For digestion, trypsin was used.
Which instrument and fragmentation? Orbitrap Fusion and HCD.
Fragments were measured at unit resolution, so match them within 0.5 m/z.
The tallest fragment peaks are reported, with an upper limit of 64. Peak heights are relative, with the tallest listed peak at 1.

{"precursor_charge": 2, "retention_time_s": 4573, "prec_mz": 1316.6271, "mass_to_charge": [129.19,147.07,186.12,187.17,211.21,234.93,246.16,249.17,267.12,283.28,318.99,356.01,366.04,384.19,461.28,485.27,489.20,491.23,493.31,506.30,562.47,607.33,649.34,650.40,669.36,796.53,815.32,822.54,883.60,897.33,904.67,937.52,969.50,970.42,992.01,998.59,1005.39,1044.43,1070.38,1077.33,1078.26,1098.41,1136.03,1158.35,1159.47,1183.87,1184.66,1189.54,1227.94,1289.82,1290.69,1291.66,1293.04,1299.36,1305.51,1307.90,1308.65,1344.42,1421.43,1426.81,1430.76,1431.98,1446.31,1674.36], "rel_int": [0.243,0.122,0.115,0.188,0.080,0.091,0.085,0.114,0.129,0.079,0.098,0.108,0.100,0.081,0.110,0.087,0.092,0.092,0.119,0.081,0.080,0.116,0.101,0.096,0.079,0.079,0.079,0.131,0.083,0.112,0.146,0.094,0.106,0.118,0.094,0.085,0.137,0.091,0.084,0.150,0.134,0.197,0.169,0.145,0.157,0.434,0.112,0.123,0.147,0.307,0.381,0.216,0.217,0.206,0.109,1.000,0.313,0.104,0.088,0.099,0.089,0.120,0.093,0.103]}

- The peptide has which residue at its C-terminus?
  Lysine (K)

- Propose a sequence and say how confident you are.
  EHPDAWTRVDTILEFSQNMNTK
Est. probability: 99%

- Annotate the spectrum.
  y1 (147.07), y4 (493.31), y5 (607.33), y7 (822.54), y8 (969.50), y9 (1098.41), y20²⁺ (1183.87), b2 (267.12), b19²⁺ (1136.03), y1-H2O (129.19), b2-H2O (249.17), b4-H2O (461.28), b10-H2O (1189.54), b11-H2O (1290.69), p-H2O²⁺ (1307.90), b11-H2O iso1 (1291.66)

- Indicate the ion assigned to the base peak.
  m/z 1307.90: p-H2O²⁺, the whole peptide after loss of water.

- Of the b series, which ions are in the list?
  b2 and b19.

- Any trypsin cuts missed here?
  No cut occurred after R8, so the count is 1.

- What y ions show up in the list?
  y1, y4, y5, y7, y8, y9 and y20.